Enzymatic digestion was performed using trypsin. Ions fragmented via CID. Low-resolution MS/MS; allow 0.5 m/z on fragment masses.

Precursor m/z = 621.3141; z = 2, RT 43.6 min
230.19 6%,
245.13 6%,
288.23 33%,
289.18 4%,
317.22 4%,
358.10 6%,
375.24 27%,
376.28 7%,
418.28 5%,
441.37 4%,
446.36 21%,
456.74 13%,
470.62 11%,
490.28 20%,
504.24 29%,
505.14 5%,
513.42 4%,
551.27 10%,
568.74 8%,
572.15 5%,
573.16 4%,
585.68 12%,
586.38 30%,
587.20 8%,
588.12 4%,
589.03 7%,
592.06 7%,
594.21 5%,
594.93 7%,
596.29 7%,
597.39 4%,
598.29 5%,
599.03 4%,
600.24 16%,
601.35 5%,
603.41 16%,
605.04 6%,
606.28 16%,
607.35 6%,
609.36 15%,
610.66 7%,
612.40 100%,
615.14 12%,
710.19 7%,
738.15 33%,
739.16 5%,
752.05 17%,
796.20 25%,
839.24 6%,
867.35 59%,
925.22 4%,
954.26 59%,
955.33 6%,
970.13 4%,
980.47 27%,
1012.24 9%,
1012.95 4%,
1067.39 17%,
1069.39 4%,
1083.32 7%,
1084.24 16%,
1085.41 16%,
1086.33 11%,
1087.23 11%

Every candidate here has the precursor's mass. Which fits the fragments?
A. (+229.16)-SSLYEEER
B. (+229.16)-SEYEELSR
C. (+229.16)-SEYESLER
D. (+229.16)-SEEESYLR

Answer: B

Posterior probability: 99%
Explained peaks:
612.40 prec-H2O^2
867.35 b5
738.15 b4
504.24 y4
980.47 b6
375.24 y3
796.20 y6
446.36 b2
1067.39 b7
609.36 b3
376.28 y3 iso1
245.13 y2-NH3
358.10 y3-NH3
418.28 a2
739.16 b4 iso1
505.14 y4 iso1
317.22 b1